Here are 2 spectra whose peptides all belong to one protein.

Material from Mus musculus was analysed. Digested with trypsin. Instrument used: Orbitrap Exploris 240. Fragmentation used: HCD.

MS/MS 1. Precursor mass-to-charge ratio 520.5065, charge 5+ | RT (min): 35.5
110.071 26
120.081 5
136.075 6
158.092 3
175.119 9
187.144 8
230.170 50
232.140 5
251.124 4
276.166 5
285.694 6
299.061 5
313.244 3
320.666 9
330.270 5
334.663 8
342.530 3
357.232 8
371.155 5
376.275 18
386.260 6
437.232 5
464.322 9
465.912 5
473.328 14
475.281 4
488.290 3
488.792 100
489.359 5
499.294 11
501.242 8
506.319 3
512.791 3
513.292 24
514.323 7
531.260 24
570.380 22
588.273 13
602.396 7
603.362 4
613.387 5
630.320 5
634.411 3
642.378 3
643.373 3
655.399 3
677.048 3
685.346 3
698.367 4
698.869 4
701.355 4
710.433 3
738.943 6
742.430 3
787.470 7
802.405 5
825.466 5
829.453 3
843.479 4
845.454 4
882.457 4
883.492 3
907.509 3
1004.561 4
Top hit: [TMT6plex]-EGN[Deamidated]HK[TMT6plex]PGTDYLK[TMT6plex]PPK[TMT6plex] - probable, 95%
Fragment matches: 230.170 tag ion | 110.071 imm. H | 531.260 b3 | 513.292 b5^2 | 570.380 y3 | 376.275 y1 | 473.328 y2 | 464.322 y4^2 | 334.663 b4^2 | 602.396 y6^2 | 787.470 y10^2 | 136.075 imm. Y | 285.694 y3^2 | 738.943 y9^2 | 613.387 int(K[TMT6plex]PGT) | 371.155 int(PGTD) | 465.912 b9^3 | 698.869 b9^2 iso1 | 698.367 b9^2 | 342.530 b5^3 | 677.048 b12^3 | 710.433 y8^2 | 634.411 int(YLK[TMT6plex])

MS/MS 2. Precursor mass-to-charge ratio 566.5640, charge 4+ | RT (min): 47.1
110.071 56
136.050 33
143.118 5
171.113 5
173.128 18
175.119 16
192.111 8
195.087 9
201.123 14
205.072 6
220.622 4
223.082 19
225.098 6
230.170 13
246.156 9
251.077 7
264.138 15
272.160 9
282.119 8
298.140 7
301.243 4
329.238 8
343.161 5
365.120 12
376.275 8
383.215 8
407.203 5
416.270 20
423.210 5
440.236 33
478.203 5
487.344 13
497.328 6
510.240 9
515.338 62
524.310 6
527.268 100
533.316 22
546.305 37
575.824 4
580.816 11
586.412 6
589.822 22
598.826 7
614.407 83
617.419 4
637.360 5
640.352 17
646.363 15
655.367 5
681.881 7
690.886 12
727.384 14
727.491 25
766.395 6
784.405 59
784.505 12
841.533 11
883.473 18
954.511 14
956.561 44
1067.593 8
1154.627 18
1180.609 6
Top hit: [TMT6plex]-VSVVLGGDH[Oxidation]SLAVGSISGHAR - probable, 90%
Fragment matches: 527.268 y5 | 614.407 b4 | 515.338 b3 | 784.405 y8 | 110.071 imm. H | 956.561 b8 | 546.305 b9-H2O^2 | 440.236 y4 | 727.491 b5 | 589.822 b10-H2O^2 | 416.270 b2 | 1154.627 y12 | 883.473 y9 | 173.128 int(SL-CO) | 640.352 y6 | 175.119 y1 | 264.138 y5^2 | 646.363 b11-H2O^2 | 201.123 int(SL) | 954.511 y10 | 727.384 y7 | 487.344 a3 | 230.170 tag ion | 690.886 b12^2 | 784.505 b6 | 841.533 b7 | 195.087 int(GH) | 510.240 y5-NH3 | 272.160 int(SLA) | 246.156 y2 | 282.119 int(SGH) | 383.215 y3 | 1067.593 y11 | 329.238 b1 | 192.111 y3^2 | 681.881 b12-H2O^2 | 598.826 b10^2 | 497.328 b3-H2O | 586.412 a4 | 766.395 y8-H2O | 655.367 b11^2 | 343.161 int(LGGD) | 143.118 int(LG-CO) | 171.113 int(LG) | 423.210 y4-NH3 | 301.243 a1 | 220.622 y4^2

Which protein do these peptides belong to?
Arginase-1 (Arg1, Q61176).

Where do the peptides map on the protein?
VSVVLGGDHSLAVGSISGHAR (93-113), EGNHKPGTDYLKPPK (309-323).

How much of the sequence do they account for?
Coverage = 36/323 residues = 11%.